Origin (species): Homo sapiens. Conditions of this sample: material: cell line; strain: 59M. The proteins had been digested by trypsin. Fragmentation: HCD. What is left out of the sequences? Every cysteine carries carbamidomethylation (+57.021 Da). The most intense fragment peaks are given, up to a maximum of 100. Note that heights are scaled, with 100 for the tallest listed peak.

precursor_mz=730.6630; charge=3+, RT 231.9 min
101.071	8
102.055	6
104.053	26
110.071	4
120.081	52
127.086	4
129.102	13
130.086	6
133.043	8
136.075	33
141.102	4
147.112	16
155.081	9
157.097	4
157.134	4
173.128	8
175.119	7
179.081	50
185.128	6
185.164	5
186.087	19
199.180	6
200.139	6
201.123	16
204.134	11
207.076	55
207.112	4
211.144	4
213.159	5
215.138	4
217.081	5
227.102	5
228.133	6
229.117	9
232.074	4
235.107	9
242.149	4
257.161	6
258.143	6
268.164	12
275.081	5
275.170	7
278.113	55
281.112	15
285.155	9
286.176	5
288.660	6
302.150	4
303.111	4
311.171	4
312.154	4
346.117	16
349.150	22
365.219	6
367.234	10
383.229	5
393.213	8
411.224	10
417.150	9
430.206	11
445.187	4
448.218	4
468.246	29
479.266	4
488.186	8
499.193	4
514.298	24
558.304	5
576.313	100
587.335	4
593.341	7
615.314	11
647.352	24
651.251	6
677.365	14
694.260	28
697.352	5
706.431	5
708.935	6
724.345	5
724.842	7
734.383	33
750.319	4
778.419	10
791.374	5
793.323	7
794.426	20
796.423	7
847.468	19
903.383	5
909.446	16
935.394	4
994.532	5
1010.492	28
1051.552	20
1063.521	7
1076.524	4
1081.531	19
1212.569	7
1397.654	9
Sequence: [Carbamyl]-YAACNAVGQMATDFAPGFQK
ID confidence: 99%
Molecular formula: C95H140N26O30S2
Monoisotopic mass: 2188.9670 Da
Cleavages seen: 15 of 19
Organism: Homo sapiens
Measured neutral mass: 2188.967 Da
Assigned peaks: 101.071: Q immonium; 104.053: M immonium; 120.081: F immonium; 127.086: int PG-CO; 129.102: y(1)-H2O; 130.086: y(1)-NH3; 133.043: C(cam) immonium; 136.075: Y immonium; 147.112: y(1); 155.081: int PG; 157.097: int VG; 179.081: a(1); 186.087: int NA; 207.076: b(1); 217.081: int TD; 228.133: int AVG; 232.074: int AC; 257.161: y(2)-H2O; 258.143: y(2)-NH3; 275.081: int CN; 275.170: y(2); 278.113: b(2); 285.155: int NAV; 288.660: y(5)++; 302.150: int PGF; 303.111: int AAC; 346.117: int ACN; 349.150: b(3); 430.206: int PGFQ; 445.187: int CNAV; 479.266: y(4); 576.313: y(5); 647.352: y(6); 694.260: b(6); 793.323: b(7); 794.426: y(7); 909.446: y(8); 1010.492: y(9); 1063.521: y(10)-H2O; 1081.531: y(10); 1212.569: y(11); 1397.654: y(13)